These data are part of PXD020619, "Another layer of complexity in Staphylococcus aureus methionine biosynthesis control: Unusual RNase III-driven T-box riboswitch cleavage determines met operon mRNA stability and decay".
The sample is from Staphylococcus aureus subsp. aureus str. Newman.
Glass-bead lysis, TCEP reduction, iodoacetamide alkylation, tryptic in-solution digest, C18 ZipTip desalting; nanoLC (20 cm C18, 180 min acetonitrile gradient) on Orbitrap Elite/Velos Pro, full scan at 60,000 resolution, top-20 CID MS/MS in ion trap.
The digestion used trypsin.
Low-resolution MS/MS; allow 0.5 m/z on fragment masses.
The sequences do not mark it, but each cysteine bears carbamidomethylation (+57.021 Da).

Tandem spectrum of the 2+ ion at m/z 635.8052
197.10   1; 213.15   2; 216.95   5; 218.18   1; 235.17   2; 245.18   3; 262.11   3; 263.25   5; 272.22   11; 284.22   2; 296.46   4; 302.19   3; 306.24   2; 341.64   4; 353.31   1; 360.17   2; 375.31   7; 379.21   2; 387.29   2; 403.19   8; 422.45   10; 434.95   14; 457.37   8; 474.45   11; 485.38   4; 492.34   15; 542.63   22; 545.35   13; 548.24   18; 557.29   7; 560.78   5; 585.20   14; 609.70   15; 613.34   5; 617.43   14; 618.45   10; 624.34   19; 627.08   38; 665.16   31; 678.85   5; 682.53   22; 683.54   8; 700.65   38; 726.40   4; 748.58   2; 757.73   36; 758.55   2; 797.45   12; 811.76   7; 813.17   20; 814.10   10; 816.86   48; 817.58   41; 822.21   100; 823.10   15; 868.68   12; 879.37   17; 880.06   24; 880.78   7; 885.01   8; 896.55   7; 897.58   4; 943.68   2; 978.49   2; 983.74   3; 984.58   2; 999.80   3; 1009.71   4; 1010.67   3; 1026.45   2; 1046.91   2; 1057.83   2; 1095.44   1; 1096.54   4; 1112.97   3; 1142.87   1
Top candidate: TGEDGEHAVLSR, 99%
Calculated mass: 1269.5949 Da; Backbone bonds with an ion: 8 of 11; Protein: UPF0355 protein SAV0387 (SAV0387, Q99WJ2); Residues: 66-77; Organism: Staphylococcus aureus; Cleavage: one end was not made by the enzyme; Residues whose order the peaks leave open: T1-E3, G5-E6
What each peak is:
* 474.45 = y4
* 545.35 = y5
* 682.53 = y6
* 868.68 = y8
* 434.95 = y8²⁺
* 983.74 = y9
* 492.34 = y9²⁺
* 403.19 = b4
* 726.40 = b7
* 797.45 = b8
* 896.55 = b9
* 1009.71 = b10
* 1096.54 = b11
* 245.18 = y2-NH3
* 457.37 = y4-NH3
* 627.08 = parent-H2O²⁺
* 683.54 = y6 isotope
* 897.58 = b9 isotope
* 984.58 = y9 isotope
* 1010.67 = b10 isotope